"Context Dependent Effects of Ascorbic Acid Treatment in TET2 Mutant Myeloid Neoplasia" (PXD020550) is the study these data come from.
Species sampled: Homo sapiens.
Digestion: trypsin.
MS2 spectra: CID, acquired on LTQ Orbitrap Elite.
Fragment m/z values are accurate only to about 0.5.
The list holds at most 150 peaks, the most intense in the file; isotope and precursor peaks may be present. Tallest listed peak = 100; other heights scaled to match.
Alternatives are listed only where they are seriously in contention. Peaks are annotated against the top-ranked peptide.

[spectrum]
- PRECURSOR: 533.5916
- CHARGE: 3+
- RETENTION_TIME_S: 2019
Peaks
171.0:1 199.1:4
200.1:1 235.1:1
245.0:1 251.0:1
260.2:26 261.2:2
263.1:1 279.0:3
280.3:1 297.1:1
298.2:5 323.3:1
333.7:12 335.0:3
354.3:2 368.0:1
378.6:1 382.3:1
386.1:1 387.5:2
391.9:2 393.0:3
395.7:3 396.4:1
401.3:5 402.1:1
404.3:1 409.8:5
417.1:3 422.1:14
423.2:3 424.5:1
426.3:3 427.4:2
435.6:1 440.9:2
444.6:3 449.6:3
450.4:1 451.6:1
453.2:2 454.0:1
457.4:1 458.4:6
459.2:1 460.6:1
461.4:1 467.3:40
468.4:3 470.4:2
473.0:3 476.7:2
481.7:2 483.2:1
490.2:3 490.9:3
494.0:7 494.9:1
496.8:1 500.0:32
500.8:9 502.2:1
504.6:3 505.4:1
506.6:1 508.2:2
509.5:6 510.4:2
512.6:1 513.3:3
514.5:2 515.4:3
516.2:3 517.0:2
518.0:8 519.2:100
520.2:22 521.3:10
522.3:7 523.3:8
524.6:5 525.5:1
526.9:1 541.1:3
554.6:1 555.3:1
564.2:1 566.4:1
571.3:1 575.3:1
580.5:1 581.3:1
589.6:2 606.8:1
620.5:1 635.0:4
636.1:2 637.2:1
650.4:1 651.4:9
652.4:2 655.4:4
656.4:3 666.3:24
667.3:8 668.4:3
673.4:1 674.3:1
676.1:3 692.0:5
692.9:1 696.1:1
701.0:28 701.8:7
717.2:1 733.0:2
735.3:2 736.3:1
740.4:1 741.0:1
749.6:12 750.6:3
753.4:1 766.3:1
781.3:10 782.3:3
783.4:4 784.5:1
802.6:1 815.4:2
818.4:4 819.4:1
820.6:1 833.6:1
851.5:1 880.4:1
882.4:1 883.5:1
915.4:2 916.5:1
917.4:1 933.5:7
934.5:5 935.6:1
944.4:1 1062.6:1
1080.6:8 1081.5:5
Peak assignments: 519.2 y4, 467.3 b8^2, 500.0 y12^3, 701.0 y11^2, 260.2 y4^2, 666.3 y5, 520.2 y4 13C, 422.1 y3, 333.7 y5^2, 749.6 y12^2, 781.3 y6, 651.4 y10^2, 1080.6 b9, 667.3 y5 13C, 933.5 b8, 934.5 b8 13C, 409.8 b7^2, 1081.5 b9 13C, 298.2 b3, 199.1 b2, 655.4 b6, 818.4 b7, 426.3 b4, 423.2 y3 13C, 782.3 y6 13C, 915.4 b8-H2O, 916.5 b8-H2O 13C, 819.4 b7 13C
Call: TPVKTQYDFPSC(+57.02)R 99%
Molecular formula: C70H107N19O22S | Calculated monoisotopic mass: 1597.7559 Da | Share of listed intensity explained: 60% | Backbone bonds with an ion: 9 of 12 | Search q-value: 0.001 | Protein: Methylcytosine dioxygenase TET2 (TET2, Q6N021) | Protein positions: 1122-1134 | Neutral mass: 1597.753 Da | Stretches of unproven order: T5-Q6, S11-R13